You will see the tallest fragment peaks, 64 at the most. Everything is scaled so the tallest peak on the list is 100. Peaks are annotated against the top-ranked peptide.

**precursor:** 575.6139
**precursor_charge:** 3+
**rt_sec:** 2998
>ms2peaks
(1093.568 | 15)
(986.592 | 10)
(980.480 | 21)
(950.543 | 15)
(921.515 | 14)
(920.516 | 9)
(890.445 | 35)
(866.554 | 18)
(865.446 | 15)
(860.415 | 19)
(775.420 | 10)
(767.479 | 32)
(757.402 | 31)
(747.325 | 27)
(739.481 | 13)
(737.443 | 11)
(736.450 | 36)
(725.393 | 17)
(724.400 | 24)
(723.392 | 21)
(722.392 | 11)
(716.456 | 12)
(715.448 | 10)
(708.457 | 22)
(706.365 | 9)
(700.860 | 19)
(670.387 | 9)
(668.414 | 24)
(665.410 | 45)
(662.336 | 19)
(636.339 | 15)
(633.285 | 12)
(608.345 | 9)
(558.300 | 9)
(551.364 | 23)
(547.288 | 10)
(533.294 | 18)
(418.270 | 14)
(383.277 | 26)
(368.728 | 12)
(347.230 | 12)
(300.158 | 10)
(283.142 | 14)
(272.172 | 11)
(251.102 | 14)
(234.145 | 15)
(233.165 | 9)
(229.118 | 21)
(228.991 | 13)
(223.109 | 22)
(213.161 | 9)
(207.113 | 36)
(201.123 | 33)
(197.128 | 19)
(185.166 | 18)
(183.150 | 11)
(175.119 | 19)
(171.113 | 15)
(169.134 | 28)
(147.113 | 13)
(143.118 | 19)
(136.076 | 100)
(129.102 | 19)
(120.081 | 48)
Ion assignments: 147.113 = y1 | 980.480 = y8 | 1093.568 = y9 | 547.288 = y9++ | 129.102 = y1-H2O | 207.113 = a2 | 120.081 = imm. F | 136.076 = imm. Y
Possible peptides:
#1 AYSYFLDYNGLRDK | strong
Mods: none
Error: -0.4 ppm
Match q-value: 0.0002
Stretches of unproven order: A1-F5, D7-D13

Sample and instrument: Experimental condition: organism: Metallosphaera javensis; material: whole cells; treatment: none (host monoculture). The protease here was trypsin. Precursors were fragmented using HCD; instrument: Orbitrap Exploris 480.